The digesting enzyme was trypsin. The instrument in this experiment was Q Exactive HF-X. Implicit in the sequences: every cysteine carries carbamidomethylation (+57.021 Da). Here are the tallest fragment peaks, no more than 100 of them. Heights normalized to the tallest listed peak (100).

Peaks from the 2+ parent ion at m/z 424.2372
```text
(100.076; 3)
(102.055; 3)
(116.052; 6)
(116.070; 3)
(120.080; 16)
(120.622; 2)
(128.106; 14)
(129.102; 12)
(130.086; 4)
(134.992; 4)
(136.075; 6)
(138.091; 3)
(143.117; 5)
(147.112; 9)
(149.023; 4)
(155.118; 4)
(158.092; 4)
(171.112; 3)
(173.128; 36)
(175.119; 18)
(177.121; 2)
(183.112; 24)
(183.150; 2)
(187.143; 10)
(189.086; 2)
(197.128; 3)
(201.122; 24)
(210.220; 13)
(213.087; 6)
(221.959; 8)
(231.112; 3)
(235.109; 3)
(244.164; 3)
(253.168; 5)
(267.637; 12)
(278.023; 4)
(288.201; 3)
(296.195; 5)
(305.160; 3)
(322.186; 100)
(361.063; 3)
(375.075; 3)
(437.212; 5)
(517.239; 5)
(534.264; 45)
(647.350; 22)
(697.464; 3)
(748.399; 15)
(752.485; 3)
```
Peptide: VTLPDFR
Match confidence: confident, 99%
Next best: -
Chemical formula: C39H62N10O11
Matched intensity: 68%
Cleavages seen: 6 of 6
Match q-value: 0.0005
Measured neutral mass: 846.460 Da
Order not fixed by the main ion series: none
Interpreted peaks:
120.080	imm F
158.092	y1-NH3
173.128	a2
175.119	y1
183.112	b2-H2O
201.122	b2
213.087	int. PD
267.637	y4²⁺
296.195	b3-H2O
305.160	y2-NH3
322.186	y2
437.212	y3
517.239	y4-NH3
534.264	y4
647.350	y5
748.399	y6